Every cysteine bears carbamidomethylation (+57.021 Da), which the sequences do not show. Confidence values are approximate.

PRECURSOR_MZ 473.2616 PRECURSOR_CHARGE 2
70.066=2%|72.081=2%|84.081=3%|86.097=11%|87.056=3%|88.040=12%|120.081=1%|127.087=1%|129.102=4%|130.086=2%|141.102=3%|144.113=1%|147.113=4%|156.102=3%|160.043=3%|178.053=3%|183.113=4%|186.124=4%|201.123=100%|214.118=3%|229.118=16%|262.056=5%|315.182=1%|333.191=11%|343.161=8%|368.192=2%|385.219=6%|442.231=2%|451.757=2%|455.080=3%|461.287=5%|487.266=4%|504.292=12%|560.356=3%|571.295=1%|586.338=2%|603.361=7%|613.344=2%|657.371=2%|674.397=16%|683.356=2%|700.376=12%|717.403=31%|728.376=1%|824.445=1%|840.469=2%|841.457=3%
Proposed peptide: DINVK(carb)WK [0.90]
Chemical formula: C43H68N12O12
Calculated mass: 944.5080 Da
Mass error: +0.7 ppm
Bond coverage: 5 of 6
Measured neutral mass: 944.509 Da
Matched peaks: 72.08 Imm-V; 84.08 Imm-K-NH3; 86.10 Imm-L/I; 87.06 Imm-N; 88.04 a1; 129.10 y1-H2O; 130.09 y1-NH3; 147.11 y1; 186.12 internal NV-CO; 201.12 a2; 214.12 internal NV; 229.12 b2; 315.18 y2-H2O; 333.19 y2; 343.16 b3; 385.22 internal NVK(carb); 442.23 b4; 487.27 y3-NH3; 504.29 y3; 571.30 internal NVK(carb)W; 586.34 y4-NH3; 603.36 y4; 700.38 y5-NH3; 717.40 y5

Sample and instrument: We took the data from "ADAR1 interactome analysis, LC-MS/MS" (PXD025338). The origin of the sample is Homo sapiens. The sample: strain: HEK-293T; material: cells. Proteolytic enzyme: trypsin. The spectra come from Q Exactive, and fragmentation was by HCD.